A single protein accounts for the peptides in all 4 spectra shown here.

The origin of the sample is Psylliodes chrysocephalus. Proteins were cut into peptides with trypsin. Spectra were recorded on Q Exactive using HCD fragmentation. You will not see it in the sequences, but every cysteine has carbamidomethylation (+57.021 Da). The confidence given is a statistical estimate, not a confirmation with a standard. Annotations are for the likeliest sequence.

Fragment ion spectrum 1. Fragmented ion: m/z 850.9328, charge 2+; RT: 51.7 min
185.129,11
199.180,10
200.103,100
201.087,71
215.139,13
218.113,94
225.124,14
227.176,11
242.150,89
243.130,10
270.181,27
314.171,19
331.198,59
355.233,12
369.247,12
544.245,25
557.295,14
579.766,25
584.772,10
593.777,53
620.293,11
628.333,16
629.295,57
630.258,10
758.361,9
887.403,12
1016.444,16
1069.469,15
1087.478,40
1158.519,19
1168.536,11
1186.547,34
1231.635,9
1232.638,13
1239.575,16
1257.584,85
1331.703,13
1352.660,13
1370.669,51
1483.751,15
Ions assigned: 218.113 y2 +QA; 331.198 y3 +I; 630.258 b5; 758.361 b6 +K; 887.403 b7 +E; 1016.444 b8 +E; 1087.478 b9 +A; 544.245 b9++; 1186.547 b10 +V; 593.777 b10++; 1257.584 b11 +A; 629.295 b11++; 1370.669 b12 +I; 1483.751 b13 +I; 200.103 y2-H2O; 201.087 y2-NH3; 314.171 y3-NH3; 225.124 b2-H2O; 1069.469 b9-H2O; 1168.536 b10-H2O; 584.772 b10-H2O++; 1239.575 b11-H2O; 620.293 b11-H2O++; 1352.660 b12-H2O; 215.139 a2; 185.129 internal AI; 199.180 internal II-CO; 227.176 internal II; 242.150 internal IQ; 355.233 internal IIQ
Best match: ELEEEKEEAVAIIQA
Confidence: high

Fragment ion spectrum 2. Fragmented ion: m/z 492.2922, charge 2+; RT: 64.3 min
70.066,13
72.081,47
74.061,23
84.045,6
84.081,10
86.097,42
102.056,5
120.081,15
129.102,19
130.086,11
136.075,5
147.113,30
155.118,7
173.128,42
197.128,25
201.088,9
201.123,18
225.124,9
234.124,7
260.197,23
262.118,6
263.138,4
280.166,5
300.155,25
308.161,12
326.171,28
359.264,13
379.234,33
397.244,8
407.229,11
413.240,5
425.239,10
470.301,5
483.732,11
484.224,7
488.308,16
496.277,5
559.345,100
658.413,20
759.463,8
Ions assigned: 147.113 y1 +K; 260.197 y2 +I; 359.264 y3 +V; 488.308 y4 +E; 559.345 y5 +A; 658.413 y6 +V; 759.463 y7 +T; 225.124 b2 +[Gln->pyro-Glu]-QL; 326.171 b3 +T; 425.239 b4 +V; 496.277 b5 +A; 129.102 y1-H2O; 130.086 y1-NH3; 470.301 y4-H2O; 308.161 b3-H2O; 407.229 b4-H2O; 84.045 a1; 197.128 a2; 397.244 a4; 173.128 internal TV-CO; 201.088 internal AE; 201.123 internal TV; 300.155 internal VAE; 413.240 internal AEVI; 72.081 Imm-V; 74.061 Imm-T; 84.081 Imm-K-NH3; 86.097 Imm-L/I; 102.056 Imm-E
Best match: [Gln->pyro-Glu]-QLTVAEVIK
Confidence: high

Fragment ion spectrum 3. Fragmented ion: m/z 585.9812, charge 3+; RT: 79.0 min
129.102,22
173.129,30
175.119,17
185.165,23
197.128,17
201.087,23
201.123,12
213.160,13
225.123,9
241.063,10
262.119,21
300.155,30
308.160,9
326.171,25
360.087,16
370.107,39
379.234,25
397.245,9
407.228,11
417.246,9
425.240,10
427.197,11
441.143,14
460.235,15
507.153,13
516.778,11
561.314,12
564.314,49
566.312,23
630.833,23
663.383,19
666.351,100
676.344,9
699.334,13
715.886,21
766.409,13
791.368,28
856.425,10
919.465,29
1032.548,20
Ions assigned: 175.119 y1 +R; 561.314 y4 +SWL; 676.344 y5 +D; 791.368 y6 +D; 919.465 y7 +K; 460.235 y7++; 1032.548 y8 +I; 516.778 y8++; 566.312 y9++ +V; 630.833 y10++ +E; 666.351 y11++ +A; 715.886 y12++ +V; 766.409 y13++ +T; 225.123 b2 +[Gln->pyro-Glu]-QL; 326.171 b3 +T; 425.240 b4 +V; 308.160 b3-H2O; 407.228 b4-H2O; 197.128 a2; 397.245 a4; 173.129 internal TV-CO; 185.165 internal VI-CO; 201.087 internal AE; 201.123 internal TV; 213.160 internal VI; 300.155 internal VAE
Best match: [Gln->pyro-Glu]-QLTVAEVIKDDSWLR
Confidence: high

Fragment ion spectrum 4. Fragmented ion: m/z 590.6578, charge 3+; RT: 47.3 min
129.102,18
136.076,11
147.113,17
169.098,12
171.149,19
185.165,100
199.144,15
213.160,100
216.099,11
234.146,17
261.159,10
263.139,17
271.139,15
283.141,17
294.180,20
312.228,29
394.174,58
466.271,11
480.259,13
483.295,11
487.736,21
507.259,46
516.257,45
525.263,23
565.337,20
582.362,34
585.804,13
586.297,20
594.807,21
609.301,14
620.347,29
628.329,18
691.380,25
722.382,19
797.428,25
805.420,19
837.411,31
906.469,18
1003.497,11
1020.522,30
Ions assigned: 147.113 y1 +K; 234.146 y2 +S; 394.174 y3 +C; 507.259 y4 +I; 620.347 y5 +L; 691.380 y6 +A; 805.420 y7 +N; 906.469 y8 +T; 1020.522 y9 +N; 594.807 y11++ +PA; 213.160 b2 +VL; 312.228 b3 +V; 582.362 b6 +VGN; 129.102 y1-H2O; 1003.497 y9-NH3; 585.804 y11-H2O++; 586.297 y11-NH3++; 565.337 b6-NH3; 185.165 a2; 169.098 internal PA; 171.149 internal VV-CO; 199.144 internal VV; 216.099 internal NT; 271.139 internal VGN; 283.141 internal NPA
Best match: VLVVGNPANTNALICSK
Confidence: high

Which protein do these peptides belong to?
Malate dehydrogenase (PSYICH_LOCUS7078, A0A9P0GDA6).

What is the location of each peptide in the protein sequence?
VLVVGNPANTNALICSK (126-142), QLTVAEVIK (206-214), QLTVAEVIKDDSWLR (206-220), ELEEEKEEAVAIIQA (318-332).

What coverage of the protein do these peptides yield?
47 out of 332 residues (14%).